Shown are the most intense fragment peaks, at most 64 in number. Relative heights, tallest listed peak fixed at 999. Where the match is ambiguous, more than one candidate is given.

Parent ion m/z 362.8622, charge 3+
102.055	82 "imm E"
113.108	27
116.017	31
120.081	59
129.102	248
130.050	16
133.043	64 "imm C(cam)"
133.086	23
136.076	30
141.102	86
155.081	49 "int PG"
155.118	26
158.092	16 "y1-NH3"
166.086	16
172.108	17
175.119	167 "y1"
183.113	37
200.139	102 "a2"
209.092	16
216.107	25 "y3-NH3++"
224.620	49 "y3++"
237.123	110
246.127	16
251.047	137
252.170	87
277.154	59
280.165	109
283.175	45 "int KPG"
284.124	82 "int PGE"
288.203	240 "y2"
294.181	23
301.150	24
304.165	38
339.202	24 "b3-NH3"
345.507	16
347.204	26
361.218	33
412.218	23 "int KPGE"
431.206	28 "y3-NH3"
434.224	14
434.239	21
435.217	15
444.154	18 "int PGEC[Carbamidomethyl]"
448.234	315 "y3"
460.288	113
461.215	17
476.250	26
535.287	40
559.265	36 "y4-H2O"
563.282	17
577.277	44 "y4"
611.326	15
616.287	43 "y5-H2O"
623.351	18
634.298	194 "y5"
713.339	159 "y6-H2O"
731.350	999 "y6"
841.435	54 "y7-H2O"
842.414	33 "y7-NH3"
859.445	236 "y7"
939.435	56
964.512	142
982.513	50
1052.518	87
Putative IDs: {"NLKPGEC[Carbamidomethyl]LR": "99%"}
Mods: carbamidomethylation on C7; Theoretical neutral mass: 1085.5652 Da; Share of listed intensity explained: 62%; Bonds covered: 7 of 8; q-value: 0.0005; From protein: Galectin-1 (LGALS1, P09382); Location: 11-19; Taxon: Homo sapiens; Cleavage: one end was not made by the enzyme

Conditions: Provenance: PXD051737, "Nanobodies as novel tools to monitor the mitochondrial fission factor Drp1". Origin (species): Homo sapiens. Nanotrap immunoprecipitation from Triton lysates, short SDS-PAGE, Coomassie, in-gel tryptic digestion; Easy-nLC 1200 C18 60 min gradient, Q Exactive HF positive mode top-7 HCD DDA; MaxQuant label-free quantification. Proteolytic enzyme: trypsin. Spectra were acquired on Q Exactive HF. Processing: isotope clusters collapsed and converted to charge 1; other peaks left as measured.